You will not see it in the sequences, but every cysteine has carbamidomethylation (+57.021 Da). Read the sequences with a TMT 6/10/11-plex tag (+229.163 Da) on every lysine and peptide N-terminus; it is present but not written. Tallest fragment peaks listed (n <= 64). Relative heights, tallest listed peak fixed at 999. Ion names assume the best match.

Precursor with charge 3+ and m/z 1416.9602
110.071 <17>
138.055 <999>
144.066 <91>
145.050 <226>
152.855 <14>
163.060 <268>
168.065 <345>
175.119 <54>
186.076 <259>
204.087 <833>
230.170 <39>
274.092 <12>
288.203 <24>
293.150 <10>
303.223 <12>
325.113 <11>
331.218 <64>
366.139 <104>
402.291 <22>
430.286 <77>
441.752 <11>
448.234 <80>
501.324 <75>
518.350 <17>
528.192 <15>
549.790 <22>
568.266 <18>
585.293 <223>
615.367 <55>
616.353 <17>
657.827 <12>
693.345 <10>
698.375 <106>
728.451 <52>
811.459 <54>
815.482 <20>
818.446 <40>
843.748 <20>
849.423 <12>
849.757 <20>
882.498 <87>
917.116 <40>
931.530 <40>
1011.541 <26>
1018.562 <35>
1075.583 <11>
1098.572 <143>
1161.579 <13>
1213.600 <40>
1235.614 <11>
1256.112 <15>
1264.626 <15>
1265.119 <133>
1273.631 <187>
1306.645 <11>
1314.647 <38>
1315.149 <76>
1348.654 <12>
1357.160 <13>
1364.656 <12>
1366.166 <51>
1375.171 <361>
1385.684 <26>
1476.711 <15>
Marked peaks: 175.119: y(1), 288.203: y(2), 448.234: y(3), 585.293: y(4), 293.150: y(4)(2+), 698.375: y(5), 811.459: y(6), 882.498: y(7), 441.752: y(7)(2+), 1011.541: y(8), 1098.572: y(9), 549.790: y(9)(2+), 1213.600: y(10), 1314.647: y(11), 657.827: y(11)(2+), 1385.684: y(12), 693.345: y(12)(2+), 331.218: b(1), 430.286: b(2), 501.324: b(3), 615.367: b(4), 728.451: b(5), 815.482: b(6), 1161.579: b(9), 568.266: y(4)-17, 303.223: a(1), 402.291: a(2), 138.055: HexNAc fragment oxonium, 144.066: HexNAc fragment oxonium, 168.065: HexNAc-2H2O oxonium, 186.076: HexNAc-H2O oxonium, 204.087: HexNAc oxonium, 366.139: HexHexNAc oxonium, 528.192: Hex2HexNAc oxonium, 849.423: Y0(3+), 917.116: Y1(3+), 1273.631: Y0(2+), 1375.171: Y1(2+), 1476.711: Y2(2+), 110.071: immonium H, 230.170: whole tag, 849.757: Y0(3+)+i
Leading candidate: TVANLSGCEATDSEALIHCLR plus an N-glycan near 1703 Da; its composition is open
Confidence: 90%
Other possibilities: -
Precursor neutral mass: 4247.859 Da

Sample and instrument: Sample organism: Mus musculus. The sample: strain: C57BL/6N; material: small intestine; extract: glycopeptide enriched (ZIC-HILIC); sex: 5 male and 5 female mice plus pooled reference in one TMT set. Digestion enzyme: trypsin. Instrument = Orbitrap Exploris 240; fragmentation = HCD.